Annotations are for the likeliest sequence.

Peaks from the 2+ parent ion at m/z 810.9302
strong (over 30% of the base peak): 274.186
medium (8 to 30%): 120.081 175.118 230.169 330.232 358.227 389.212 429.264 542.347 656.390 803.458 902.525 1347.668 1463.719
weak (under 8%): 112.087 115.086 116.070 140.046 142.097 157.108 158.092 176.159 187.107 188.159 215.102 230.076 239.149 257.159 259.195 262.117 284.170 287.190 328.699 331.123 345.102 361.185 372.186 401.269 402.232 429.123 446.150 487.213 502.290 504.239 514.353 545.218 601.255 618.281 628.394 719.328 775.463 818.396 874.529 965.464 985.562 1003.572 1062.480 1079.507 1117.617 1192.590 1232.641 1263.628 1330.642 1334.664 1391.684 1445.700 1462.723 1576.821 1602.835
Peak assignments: 175.118 y1 +R; 274.186 y2 +V; 389.212 y3 +D; 504.239 y4 +D; 618.281 y5 +N; 719.328 y6 +T; 818.396 y7 +V; 965.464 y8 +F; 1079.507 y9 +N; 1192.590 y10 +I; 1263.628 y11 +A; 1334.664 y12 +A; 287.190 b1 +[+229.1629]-G; 358.227 b2 +A; 429.264 b3 +A; 542.347 b4 +I; 656.390 b5 +N; 803.458 b6 +F; 902.525 b7 +V; 1003.572 b8 +T; 1117.617 b9 +N; 1232.641 b10 +D; 1347.668 b11 +D; 157.108 y1-H2O; 158.092 y1-NH3; 257.159 y2-NH3; 372.186 y3-NH3; 487.213 y4-NH3; 601.255 y5-NH3; 1062.480 y9-NH3; 985.562 b8-H2O; 1330.642 b11-NH3; 259.195 a1; 330.232 a2; 401.269 a3; 514.353 a4; 628.394 a5; 775.463 a6; 874.529 a7; 187.107 internal-DV-CO; 215.102 internal-DV; 230.076 internal-ND; 262.117 internal-NF; 331.123 internal-TND; 345.102 internal-NDD; 361.185 internal-NFV; 446.150 internal-TNDD; 112.087 imm R-NH3; 120.081 imm F; 230.169 cleaved tag
Top candidate: [+229.1629]-GAAINFVTNDDVR - 99%
Molecular formula: C67[13C]4H114N19[15N]O23 | Monoisotopic mass: 1619.8470 Da | Error: -0.7 ppm | Matched intensity: 86% | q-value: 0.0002 | Taxon: Nematostella vectensis | Measured neutral mass: 1619.846 Da | Stretches of unproven order: none

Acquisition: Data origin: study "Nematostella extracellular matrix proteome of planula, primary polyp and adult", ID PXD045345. This sample is of Nematostella vectensis origin. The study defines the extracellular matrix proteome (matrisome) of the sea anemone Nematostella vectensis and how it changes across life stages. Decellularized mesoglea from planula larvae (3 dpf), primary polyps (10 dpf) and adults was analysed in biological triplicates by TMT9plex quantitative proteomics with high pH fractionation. Protease for the digest: trypsin. The instrument was Q Exactive.